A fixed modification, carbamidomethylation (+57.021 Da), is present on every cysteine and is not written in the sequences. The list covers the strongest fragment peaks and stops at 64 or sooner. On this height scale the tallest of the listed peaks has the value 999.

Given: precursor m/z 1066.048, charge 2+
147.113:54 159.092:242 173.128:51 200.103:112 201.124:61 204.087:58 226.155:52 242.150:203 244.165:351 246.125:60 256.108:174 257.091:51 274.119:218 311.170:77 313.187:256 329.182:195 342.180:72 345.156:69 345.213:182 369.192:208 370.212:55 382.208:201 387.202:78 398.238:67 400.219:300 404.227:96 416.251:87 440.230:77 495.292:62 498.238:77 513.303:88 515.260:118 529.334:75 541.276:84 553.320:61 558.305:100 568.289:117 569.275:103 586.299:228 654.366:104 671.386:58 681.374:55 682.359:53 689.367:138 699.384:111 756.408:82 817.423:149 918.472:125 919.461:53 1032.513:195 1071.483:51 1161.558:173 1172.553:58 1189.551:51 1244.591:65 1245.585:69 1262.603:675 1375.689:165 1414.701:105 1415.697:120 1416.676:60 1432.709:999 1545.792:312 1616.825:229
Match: WSIQAIGITENTGACIATPK [50%]; WSLQAIGITENTGACIATPK [50%]
Leucine and isoleucine cannot be told apart here.
Precursor neutral mass: 2130.081 Da
Assignments for the leading candidate: 147.113 (y1) | 244.165 (y2) | 345.213 (y3) | 416.251 (y4) | 529.334 (y5) | 689.367 (y6) | 817.423 (y8) | 918.472 (y9) | 1032.513 (y10) | 1161.558 (y11) | 1262.603 (y12) | 1375.689 (y13) | 1432.709 (y14) | 1545.792 (y15) | 1616.825 (y16) | 274.119 (b2) | 387.202 (b3) | 515.260 (b4) | 586.299 (b5) | 699.384 (b6) | 756.408 (b7) | 226.155 (y2-H2O) | 398.238 (y4-H2O) | 1244.591 (y12-H2O) | 1245.585 (y12-NH3) | 1414.701 (y14-H2O) | 256.108 (b2-H2O) | 369.192 (b3-H2O) | 498.238 (b4-NH3) | 568.289 (b5-H2O) | 569.275 (b5-NH3) | 681.374 (b6-H2O) | 682.359 (b6-NH3) | 246.125 (a2) | 558.305 (a5) | 671.386 (a6) | 173.128 (internal SI-CO) | 200.103 (internal QA) | 201.124 (internal SI) | 242.150 (internal IQ) | 311.170 (internal SIQ-H2O) | 313.187 (internal IQA) | 329.182 (internal SIQ) | 345.156 (internal ACI) | 400.219 (internal SIQA) | 159.092 (imm(W)) | 1415.697 (y14-H2O isotope)

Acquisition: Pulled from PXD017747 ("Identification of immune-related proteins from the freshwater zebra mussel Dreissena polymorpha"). The sample was obtained from Dreissena polymorpha. Digest: trypsin. Spectra from Q Exactive HF.